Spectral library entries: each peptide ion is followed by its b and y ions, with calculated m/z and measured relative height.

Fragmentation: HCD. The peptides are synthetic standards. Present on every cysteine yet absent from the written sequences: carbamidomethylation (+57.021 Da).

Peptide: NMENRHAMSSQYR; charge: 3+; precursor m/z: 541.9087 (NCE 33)
175.119; I=8 "y1"
246.091; I=8 "b2"
320.656; I=3 "y5++"
323.142; I=1 "b5++"
338.182; I=3 "y2"
391.672; I=19 "b6++"
427.190; I=17 "b7++"
466.241; I=3 "y3"
490.224; I=3 "y8++"
492.711; I=3 "b8++"
536.227; I=22 "b9++"
553.273; I=11 "y4"
568.275; I=5 "y9++"
579.743; I=1 "b10++"
625.296; I=35 "y10++"
640.305; I=42 "y5"
643.772; I=2 "b11++"
645.277; I=7 "b5"
689.818; I=100 "y11++"
755.338; I=29 "y12++"
771.345; I=35 "y6"
782.336; I=5 "b6"
842.383; I=18 "y7"
853.373; I=2 "b7"
979.441; I=5 "y8"

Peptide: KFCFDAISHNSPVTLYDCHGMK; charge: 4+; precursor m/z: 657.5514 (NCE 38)
147.113; I=87 "y1"
278.153; I=10 "y2"
335.175; I=24 "y3"
374.149; I=8 "y6++"
436.201; I=11 "b3"
455.681; I=25 "y7++"
472.234; I=31 "y4"
553.758; I=20 "b9++"
610.779; I=42 "b10++"
632.264; I=45 "y5"
654.296; I=100 "b11++"
682.312; I=12 "y18+++"
702.822; I=15 "b12++"
747.291; I=49 "y6"
752.356; I=23 "b13++"
769.334; I=16 "b6"
910.355; I=49 "y7"
969.450; I=18 "b8"
1023.439; I=24 "y8"
1106.509; I=16 "b9"
1124.486; I=18 "y9"

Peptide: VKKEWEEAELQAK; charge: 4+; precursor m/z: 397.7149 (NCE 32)
147.113; I=90 "y1"
173.608; I=3 "y3++"
218.150; I=100 "y2"
228.171; I=12 "b2"
230.150; I=10 "y4++"
243.158; I=2 "b4++"
330.190; I=28 "y6++"
336.197; I=3 "b5++"
346.208; I=47 "y3"
400.719; I=12 "b6++"
459.293; I=69 "y4"
465.240; I=26 "b7++"
485.308; I=9 "b4"
500.759; I=25 "b8++"
565.280; I=8 "b9++"
588.335; I=11 "y5"
671.388; I=7 "b5"
800.430; I=10 "b6"
929.473; I=11 "b7"
1000.510; I=7 "b8"
1129.552; I=4 "b9"

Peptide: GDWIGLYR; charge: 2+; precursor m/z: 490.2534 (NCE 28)
173.056; I=3 "b2"
175.119; I=4 "y1"
311.190; I=1 "y5++"
338.182; I=6 "y2"
359.135; I=27 "b3"
404.229; I=5 "y6++"
451.266; I=6 "y3"
461.743; I=1 "y7++"
472.219; I=2 "b4"
508.288; I=100 "y4"
529.241; I=1 "b5"
621.372; I=32 "y5"
642.325; I=1 "b6"
807.451; I=6 "y6"

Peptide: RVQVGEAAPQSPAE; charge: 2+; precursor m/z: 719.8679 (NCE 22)
148.060; I=2 "y1"
219.098; I=3 "y2"
256.177; I=2 "b2"
316.150; I=97 "y3"
384.235; I=4 "b3"
403.182; I=33 "y4"
406.225; I=1 "b8++"
454.751; I=1 "b9++"
483.304; I=5 "b4"
518.780; I=3 "b10++"
531.241; I=1 "y5"
540.325; I=1 "b5"
562.296; I=14 "b11++"
610.823; I=6 "b12++"
628.294; I=91 "y6"
646.341; I=15 "b13++"
669.368; I=8 "b6"
699.331; I=12 "y7"
740.405; I=14 "b7"
770.368; I=4 "y8"
811.442; I=100 "b8"
899.411; I=1 "y9"
908.495; I=2 "b9"
956.432; I=3 "y10"
1036.553; I=25 "b10"
1055.500; I=2 "y11"
1123.585; I=66 "b11"
1183.559; I=1 "y12"

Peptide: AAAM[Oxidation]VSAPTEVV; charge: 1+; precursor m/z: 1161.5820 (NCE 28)
118.086; I=1 "y1"
214.119; I=3 "b3"
217.155; I=1 "y2"
346.197; I=3 "y3"
361.154; I=22 "b4"
447.245; I=1 "y4"
460.222; I=23 "b5"
544.298; I=100 "y5"
547.254; I=22 "b6"
615.335; I=24 "y6"
618.292; I=50 "b7"
702.367; I=6 "y7"
715.344; I=2 "b8"
801.435; I=3 "y8"
816.392; I=3 "b9"
945.435; I=12 "b10"
948.471; I=1 "y9"
1019.508; I=1 "y10"
1044.503; I=10 "b11"

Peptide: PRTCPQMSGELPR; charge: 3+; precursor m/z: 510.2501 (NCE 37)
175.119; I=12 "y1"
254.161; I=11 "b2"
258.123; I=11 "b4++"
272.172; I=25 "y2"
306.650; I=18 "b5++"
355.209; I=8 "b3"
370.679; I=18 "b6++"
385.256; I=25 "y3"
436.199; I=2 "b7++"
514.298; I=12 "y4"
515.240; I=85 "b4"
571.320; I=51 "y5"
612.292; I=4 "b5"
658.352; I=100 "y6"
740.351; I=42 "b6"
789.392; I=46 "y7"
871.391; I=5 "b7"
917.451; I=4 "y8"
1015.445; I=2 "b9"

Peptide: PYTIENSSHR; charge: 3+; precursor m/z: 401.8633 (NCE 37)
156.593; I=15 "y2++"
175.119; I=100 "y1"
243.625; I=7 "y4++"
261.123; I=40 "b2"
312.178; I=43 "y2"
362.171; I=44 "b3"
399.210; I=37 "y3"
486.242; I=37 "y4"
600.285; I=46 "y5"
604.298; I=6 "b5"
729.327; I=58 "y6"
842.411; I=12 "y7"
943.459; I=6 "y8"

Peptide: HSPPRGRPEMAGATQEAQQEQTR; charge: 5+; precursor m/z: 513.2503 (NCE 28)
175.119; I=7 "y1"
225.098; I=5 "b2"
276.167; I=9 "y2"
395.196; I=4 "y6++"
404.225; I=10 "y3"
430.715; I=4 "y7++"
448.891; I=30 "b13+++"
482.574; I=56 "b14+++"
495.236; I=8 "y8++"
525.260; I=59 "b15+++"
533.268; I=41 "y4"
568.274; I=100 "b16+++"
591.953; I=18 "b17+++"
632.326; I=5 "b6"
634.639; I=6 "b18+++"
644.306; I=9 "y17+++"
661.326; I=59 "y5"
672.833; I=18 "b13++"
715.347; I=7 "y19+++"
723.357; I=18 "b14++"
787.386; I=23 "b15++"
789.385; I=38 "y6"
851.908; I=15 "b16++"
860.422; I=12 "y7"
989.465; I=5 "y8"

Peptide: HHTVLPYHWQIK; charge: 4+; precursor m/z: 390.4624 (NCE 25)
138.066; I=3 "b2++"
147.113; I=14 "y1"
188.590; I=5 "b3++"
238.124; I=8 "b4++"
260.197; I=8 "y2"
275.125; I=26 "b2"
294.666; I=2 "b5++"
324.508; I=11 "y7+++"
329.172; I=1 "b8+++"
343.193; I=6 "b6++"
356.200; I=14 "y5++"
376.173; I=15 "b3"
388.255; I=2 "y3"
437.732; I=10 "y6++"
475.241; I=39 "b4"
486.259; I=100 "y7++"
493.254; I=3 "b8++"
542.801; I=29 "y8++"
574.335; I=25 "y4"
588.325; I=7 "b5"
650.323; I=3 "b10++"
711.388; I=27 "y11++"
711.394; I=27 "y5"
874.457; I=12 "y6"
971.510; I=4 "y7"

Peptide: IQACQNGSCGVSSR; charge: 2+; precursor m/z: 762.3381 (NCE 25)
242.150; I=72 "b2"
313.187; I=38 "b3"
349.183; I=38 "y3"
641.767; I=40 "y12++"
665.304; I=31 "y6"
705.796; I=39 "y13++"
809.357; I=44 "y8"
923.400; I=32 "y9"
1211.489; I=34 "y11"
1282.526; I=100 "y12"

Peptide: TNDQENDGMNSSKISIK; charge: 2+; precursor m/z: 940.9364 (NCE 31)
147.113; I=46 "y1"
216.098; I=33 "b2"
260.197; I=25 "y2"
331.125; I=39 "b3"
347.229; I=100 "y3"
459.183; I=26 "b4"
460.313; I=41 "y4"
588.226; I=30 "b5"
588.408; I=14 "y5"
675.440; I=20 "y6"
702.269; I=5 "b6"
711.848; I=7 "y13++"
762.472; I=27 "y7"
775.878; I=30 "y14++"
817.296; I=22 "b7"
833.391; I=45 "y15++"
876.515; I=39 "y8"
890.413; I=7 "y16++"
1007.555; I=8 "y9"
1064.577; I=79 "y10"
1179.604; I=38 "y11"
1293.647; I=49 "y12"
1422.689; I=35 "y13"
1534.644; I=19 "b14"

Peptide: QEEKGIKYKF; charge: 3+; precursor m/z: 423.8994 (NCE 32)
166.086; I=100 "y1"
258.108; I=4 "b2"
293.173; I=17 "y4++"
294.181; I=38 "y2"
349.715; I=5 "y5++"
378.226; I=16 "y6++"
442.274; I=22 "y7++"
457.245; I=38 "y3"
488.759; I=16 "b8++"
506.795; I=12 "y8++"
552.806; I=41 "b9++"
571.316; I=6 "y9++"
572.267; I=6 "b5"
585.340; I=47 "y4"
685.352; I=6 "b6"
698.424; I=6 "y5"
755.445; I=21 "y6"
883.540; I=3 "y7"
976.510; I=3 "b8"

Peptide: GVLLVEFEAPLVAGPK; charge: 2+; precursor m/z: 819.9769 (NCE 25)
147.113; I=6 "y1"
157.097; I=12 "b2"
244.166; I=5 "y2"
270.181; I=74 "b3"
301.187; I=9 "y3"
372.224; I=8 "y4"
383.265; I=68 "b4"
482.334; I=40 "b5"
611.376; I=18 "b6"
681.429; I=49 "y7"
685.390; I=5 "y13++"
752.466; I=53 "y8"
758.445; I=12 "b7"
881.509; I=56 "y9"
887.487; I=12 "b8"
958.524; I=8 "b9"
1028.578; I=67 "y10"
1157.620; I=100 "y11"
1256.688; I=59 "y12"
1369.773; I=9 "y13"